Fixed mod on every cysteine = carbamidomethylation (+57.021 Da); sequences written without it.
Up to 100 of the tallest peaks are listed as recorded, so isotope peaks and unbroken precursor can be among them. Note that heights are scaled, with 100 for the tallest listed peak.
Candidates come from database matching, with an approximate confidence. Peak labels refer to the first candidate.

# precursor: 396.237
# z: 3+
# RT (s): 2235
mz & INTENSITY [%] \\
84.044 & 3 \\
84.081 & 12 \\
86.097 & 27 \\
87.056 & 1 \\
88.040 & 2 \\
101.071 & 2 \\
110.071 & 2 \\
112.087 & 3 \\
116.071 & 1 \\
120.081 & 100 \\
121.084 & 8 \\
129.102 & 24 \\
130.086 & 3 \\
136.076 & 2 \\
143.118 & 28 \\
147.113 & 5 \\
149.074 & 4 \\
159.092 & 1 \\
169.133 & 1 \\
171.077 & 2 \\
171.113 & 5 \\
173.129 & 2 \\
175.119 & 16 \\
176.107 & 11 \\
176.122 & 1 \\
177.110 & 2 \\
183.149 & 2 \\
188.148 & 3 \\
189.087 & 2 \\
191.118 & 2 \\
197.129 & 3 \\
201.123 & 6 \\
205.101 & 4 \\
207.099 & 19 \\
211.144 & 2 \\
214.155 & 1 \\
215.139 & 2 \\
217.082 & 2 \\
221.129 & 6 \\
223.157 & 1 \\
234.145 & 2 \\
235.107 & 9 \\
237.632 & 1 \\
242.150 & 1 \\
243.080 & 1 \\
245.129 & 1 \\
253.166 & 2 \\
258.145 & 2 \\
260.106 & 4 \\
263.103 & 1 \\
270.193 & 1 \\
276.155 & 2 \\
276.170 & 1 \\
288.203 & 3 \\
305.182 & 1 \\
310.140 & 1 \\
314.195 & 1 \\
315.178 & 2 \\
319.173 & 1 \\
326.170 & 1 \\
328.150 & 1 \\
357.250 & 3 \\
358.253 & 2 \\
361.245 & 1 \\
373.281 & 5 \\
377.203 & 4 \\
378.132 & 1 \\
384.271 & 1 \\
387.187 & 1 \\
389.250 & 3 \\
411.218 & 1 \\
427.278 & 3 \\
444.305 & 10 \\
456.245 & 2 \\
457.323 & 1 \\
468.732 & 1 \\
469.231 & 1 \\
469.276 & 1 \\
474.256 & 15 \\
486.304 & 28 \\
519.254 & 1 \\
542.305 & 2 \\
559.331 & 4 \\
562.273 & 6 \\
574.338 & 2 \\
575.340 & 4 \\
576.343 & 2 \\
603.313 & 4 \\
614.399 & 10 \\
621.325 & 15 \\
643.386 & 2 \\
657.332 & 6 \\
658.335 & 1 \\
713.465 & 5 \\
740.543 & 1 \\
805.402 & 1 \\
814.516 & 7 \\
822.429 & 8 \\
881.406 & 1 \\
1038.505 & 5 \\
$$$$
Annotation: 175.119 y1 +R, 276.170 y2 +T, 389.250 y3 +L, 486.304 y4 +P, 614.399 y5 +K, 713.465 y6 +V, 814.516 y7 +T, 260.106 b2 +MQ, 469.276 y4-NH3, 243.080 b2-NH3, 84.044 imm(Q-NH3), 84.081 imm(K-NH3), 86.097 imm(L/I), 101.071 imm(Q), 112.087 imm(R-NH3), 176.122 y1 isotope
Suggested sequence: MQLTVKPLTR (confident)
PTMs: none
Elemental formula: C52H95N15O14S
Theoretical neutral mass: 1185.6904 Da
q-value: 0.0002
Protein match: Ubiquitin, putative (A0AA82N804)
Species: Schistosoma mansoni
Measured neutral mass: 1185.689 Da
Order taken from the database: M1-Q2

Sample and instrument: Taxon: Schistosoma mansoni. Sample conditions: material: esophageal fragment; time: adult, 45 days after mouse infection. Peptides were generated by digestion with trypsin.